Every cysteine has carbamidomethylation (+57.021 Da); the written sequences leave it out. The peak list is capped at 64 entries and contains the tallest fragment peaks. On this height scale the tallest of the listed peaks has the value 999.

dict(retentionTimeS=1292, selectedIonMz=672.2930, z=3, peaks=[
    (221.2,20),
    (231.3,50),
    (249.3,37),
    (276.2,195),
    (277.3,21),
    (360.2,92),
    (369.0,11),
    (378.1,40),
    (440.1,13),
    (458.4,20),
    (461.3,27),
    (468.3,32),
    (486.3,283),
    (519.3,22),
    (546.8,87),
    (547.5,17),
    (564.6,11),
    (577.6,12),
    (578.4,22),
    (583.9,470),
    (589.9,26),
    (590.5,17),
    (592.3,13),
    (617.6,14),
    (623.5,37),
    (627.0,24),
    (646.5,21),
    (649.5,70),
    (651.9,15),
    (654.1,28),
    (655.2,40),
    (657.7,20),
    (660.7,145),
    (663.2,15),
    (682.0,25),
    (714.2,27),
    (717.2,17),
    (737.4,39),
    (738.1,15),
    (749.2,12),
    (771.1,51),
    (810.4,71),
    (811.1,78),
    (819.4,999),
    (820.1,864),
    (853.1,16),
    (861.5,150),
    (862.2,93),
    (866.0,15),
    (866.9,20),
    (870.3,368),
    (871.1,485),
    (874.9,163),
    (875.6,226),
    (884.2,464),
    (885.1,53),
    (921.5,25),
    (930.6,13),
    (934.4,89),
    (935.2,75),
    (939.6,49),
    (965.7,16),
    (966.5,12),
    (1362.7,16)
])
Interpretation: FTEPNENFDHQHQDTR, probability 0.99
Modified residues: none | Elemental formula: C85H119N27O31 | Precursor error: +0.3 ppm | Intensity explained: 47% | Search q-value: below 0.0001 | Order taken from the database: N7-D9, H10-H12, Q13-D14, T15-R16
Assignments: 276.2 = y2, 519.3 = y4, 921.5 = y7, 461.3 = y7^2, 649.5 = y10^2, 714.2 = y11^2, 771.1 = y12^2, 819.4 = y13^2, 546.8 = y13^3, 884.2 = y14^2, 589.9 = y14^3, 934.4 = y15^2, 623.5 = y15^3, 249.3 = b2, 378.1 = b3, 870.3 = b14^2, 810.4 = y13-H2O^2, 874.9 = y14-H2O^2, 360.2 = b3-H2O, 861.5 = b14-H2O^2

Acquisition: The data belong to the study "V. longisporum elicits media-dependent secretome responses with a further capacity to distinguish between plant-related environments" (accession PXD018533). The biological material was derived from Verticillium longisporum. Experimental condition: strain: Vl43; material: culture supernatant (exoproteome); medium: simulated xylem medium; time: 4 days in test medium after 4 days pre-culture. Digestion of the proteins employed trypsin. Instrument: LTQ Orbitrap Velos (fragmentation by CID). Expect fragment mass errors of up to 0.5 m/z.